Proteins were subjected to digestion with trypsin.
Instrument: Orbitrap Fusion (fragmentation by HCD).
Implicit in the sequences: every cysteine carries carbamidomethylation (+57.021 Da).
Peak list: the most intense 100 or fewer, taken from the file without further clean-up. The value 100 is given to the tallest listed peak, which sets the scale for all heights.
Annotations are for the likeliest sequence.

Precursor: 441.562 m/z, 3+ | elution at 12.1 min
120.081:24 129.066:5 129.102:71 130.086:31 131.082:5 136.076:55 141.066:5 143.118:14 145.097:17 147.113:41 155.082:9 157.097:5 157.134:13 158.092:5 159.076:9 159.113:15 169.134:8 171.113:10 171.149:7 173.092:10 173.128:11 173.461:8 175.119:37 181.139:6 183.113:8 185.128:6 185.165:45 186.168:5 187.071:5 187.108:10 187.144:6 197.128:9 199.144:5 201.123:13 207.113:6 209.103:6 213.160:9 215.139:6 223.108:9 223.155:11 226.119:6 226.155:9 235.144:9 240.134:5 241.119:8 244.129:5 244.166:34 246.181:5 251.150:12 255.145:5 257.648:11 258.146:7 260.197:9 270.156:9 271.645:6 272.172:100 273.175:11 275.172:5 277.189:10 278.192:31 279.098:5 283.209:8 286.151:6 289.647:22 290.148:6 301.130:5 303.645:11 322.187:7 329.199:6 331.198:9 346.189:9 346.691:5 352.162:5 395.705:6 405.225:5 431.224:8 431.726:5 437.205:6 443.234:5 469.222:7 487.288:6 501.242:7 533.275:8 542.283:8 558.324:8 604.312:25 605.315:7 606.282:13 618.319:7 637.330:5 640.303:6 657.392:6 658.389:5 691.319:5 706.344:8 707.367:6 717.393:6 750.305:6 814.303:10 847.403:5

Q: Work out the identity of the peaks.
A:
147.113 → y1
244.166 → y2
331.198 → y3
533.275 → y5
604.312 → y6
717.393 → y7
251.150 → b2
322.187 → b3
469.222 → b4
606.282 → b5
303.645 → b5++
395.705 → b7++
431.224 → b8++
129.102 → y1-H2O
130.086 → y1-NH3
226.155 → y2-H2O
157.097 → y3-H2O++
223.108 → y4-NH3++
405.225 → b4-CH4SO
542.283 → b5-CH4SO
223.155 → a2
431.726 → b8++ M+1
605.315 → y6 M+1

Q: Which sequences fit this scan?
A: HLAM[Oxidation]HIAAMSPK [99%]

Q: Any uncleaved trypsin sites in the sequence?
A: Zero missed sites.

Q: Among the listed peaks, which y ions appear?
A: y1, y2, y3, y5, y6 and y7.

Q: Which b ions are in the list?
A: b2, b3, b4, b5, b7 and b8.

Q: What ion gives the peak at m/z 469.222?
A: m/z 469.222 is identified as b4, representing the first 4 residues (HLAM), charge 1+.